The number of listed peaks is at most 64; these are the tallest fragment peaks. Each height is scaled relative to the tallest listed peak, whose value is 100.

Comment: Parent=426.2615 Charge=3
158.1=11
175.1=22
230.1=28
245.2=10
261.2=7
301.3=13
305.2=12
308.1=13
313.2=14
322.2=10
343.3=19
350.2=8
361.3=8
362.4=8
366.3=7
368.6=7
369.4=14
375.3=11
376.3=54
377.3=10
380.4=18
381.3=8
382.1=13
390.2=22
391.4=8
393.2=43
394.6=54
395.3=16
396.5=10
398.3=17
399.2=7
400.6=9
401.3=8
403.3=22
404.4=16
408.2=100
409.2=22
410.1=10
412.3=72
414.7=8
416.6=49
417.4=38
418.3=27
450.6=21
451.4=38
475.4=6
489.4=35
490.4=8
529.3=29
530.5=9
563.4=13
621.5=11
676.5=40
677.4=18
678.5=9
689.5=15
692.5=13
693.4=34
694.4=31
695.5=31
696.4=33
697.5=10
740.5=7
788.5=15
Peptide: [TMT6plex]-AGMAEVIK[TMT6plex], 90%
Mods: a TMT 6/10/11-plex tag on the N-terminus and a TMT 6/10/11-plex tag on K8; Formula: C51[13C]8H103N11[15N]2O15S; Calculated monoisotopic mass: 1275.7626 Da; Bond coverage: 4 of 7; Protein: 3-dehydroquinate synthase (aroB, Q5N3D4); Position in protein: 184-191; Precursor neutral mass: 1275.763 Da; Residues the ladder does not order: G2-E5
Fragment ions:
301.3 b1
376.3 y1
377.3 y1 13C
394.6 b6++ or y5++
451.4 b7++
489.4 y2
490.4 y2 13C
689.5 b5
788.5 y5 or b6

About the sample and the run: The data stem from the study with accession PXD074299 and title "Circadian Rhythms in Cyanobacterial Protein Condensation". The biological source of the sample is Synechococcus elongatus PCC 7942 = FACHB-805. Conditions of this sample: strain: PCC 7942; time: dusk; extract: soluble supernatant fraction. Proteins were cut into peptides with trypsin. Instrument: Orbitrap Fusion Lumos, CID. MS2 resolution: low (0.5 m/z tolerance).